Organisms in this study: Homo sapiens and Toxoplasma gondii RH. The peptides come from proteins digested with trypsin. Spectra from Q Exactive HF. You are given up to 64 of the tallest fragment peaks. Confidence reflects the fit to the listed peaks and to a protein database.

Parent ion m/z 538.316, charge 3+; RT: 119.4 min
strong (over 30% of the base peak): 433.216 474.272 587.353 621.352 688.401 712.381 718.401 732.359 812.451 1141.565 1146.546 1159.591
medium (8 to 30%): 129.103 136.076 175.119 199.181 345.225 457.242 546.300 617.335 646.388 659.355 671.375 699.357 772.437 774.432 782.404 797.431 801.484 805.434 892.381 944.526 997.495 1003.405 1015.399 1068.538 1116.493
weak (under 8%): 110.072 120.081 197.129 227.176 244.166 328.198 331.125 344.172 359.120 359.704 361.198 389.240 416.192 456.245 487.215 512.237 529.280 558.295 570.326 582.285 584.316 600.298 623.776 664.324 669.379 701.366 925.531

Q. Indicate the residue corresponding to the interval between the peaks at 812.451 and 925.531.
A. The separation is 113.080, consistent with leucine or isoleucine (L/I) at residue mass 113.084.

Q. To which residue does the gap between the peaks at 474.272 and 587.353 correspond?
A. That is a gap of 113.081, so it matches leucine or isoleucine (L/I) (residue mass 113.084).

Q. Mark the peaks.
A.
175.119,y1
345.225,y3
474.272,y4
587.353,y5
688.401,y6
801.484,y7
1159.591,y10
227.176,b2
812.451,b7
925.531,b8
328.198,y3-NH3
457.242,y4-NH3
570.326,y5-NH3
671.375,y6-NH3
199.181,a2
359.120,internal-NDE
487.215,internal-KNDE

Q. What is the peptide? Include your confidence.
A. ILVKNDELTLEGIR
ID confidence: 99%
Other candidates: n/a
Probably mixed in: KPTWAAGVADALSGNR [z=3] - y4 433.216, y5 546.300, b5 584.316, y6 617.335, b7 712.381